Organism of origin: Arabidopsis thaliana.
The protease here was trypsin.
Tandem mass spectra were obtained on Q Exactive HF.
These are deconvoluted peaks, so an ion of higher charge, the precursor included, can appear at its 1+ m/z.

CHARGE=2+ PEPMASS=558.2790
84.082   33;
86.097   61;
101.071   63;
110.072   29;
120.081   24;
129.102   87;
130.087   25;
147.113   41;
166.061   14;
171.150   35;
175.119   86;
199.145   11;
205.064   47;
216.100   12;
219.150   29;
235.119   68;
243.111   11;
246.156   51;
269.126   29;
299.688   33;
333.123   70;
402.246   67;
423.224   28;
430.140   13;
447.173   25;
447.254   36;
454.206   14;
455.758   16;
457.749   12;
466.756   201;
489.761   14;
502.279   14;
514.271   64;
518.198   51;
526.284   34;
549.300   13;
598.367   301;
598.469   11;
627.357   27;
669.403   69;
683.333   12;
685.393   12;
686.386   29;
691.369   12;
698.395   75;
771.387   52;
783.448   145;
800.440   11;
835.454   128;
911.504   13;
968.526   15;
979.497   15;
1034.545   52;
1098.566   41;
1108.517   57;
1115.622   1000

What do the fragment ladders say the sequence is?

The precursor sits at m/z 558.2790 with charge 2+, so the neutral mass is 1114.543 Da.

With water plus a proton (19.018) as the starting point, the y ladder from the C-terminus reads:
y1 175.119: +156.101 = R
y2 246.156: +71.037 = A
y? 402.246: +156.090 = possibly R, or G + V
y? 598.367: +196.121 = possibly P + V
y? 669.403: +71.036 = A
y? 783.448: +114.045 = N
y? 911.504: +128.056 = Q
y? 968.526: +57.022 = G
Last y ion to MH+: 147.02 = M(+15.99)

b series, read from the N-terminus, starting from a proton (1.007):
b2 205.064: +204.057 = possibly G + M(+15.99)
b3 333.123: +128.059 = Q
b5 518.198: +185.075 = possibly A + N, or G + Q

So far the sequence reads M(+15.99)GQNA{196.121}{156.090}AR, with masses in place of the unread parts.

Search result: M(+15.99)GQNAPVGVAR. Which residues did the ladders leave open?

- PV: calculated 196.121, observed 196.121
- GV: calculated 156.090, observed 156.090
Calculated mass 1114.555 Da; observed 1114.543 Da.

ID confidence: 90%
Marked peaks: 175.119 (y1), 246.156 (y2), 402.246 (y4), 598.367 (y6), 299.688 (y6++), 669.403 (y7), 783.448 (y8), 911.504 (y9), 968.526 (y10), 205.064 (b2), 333.123 (b3), 518.198 (b5), 269.126 (b3-CH4SO), 430.140 (b4-NH3), 454.206 (b5-CH4SO), 526.284 (parent-CH4SO++), 101.071 (Imm-Q)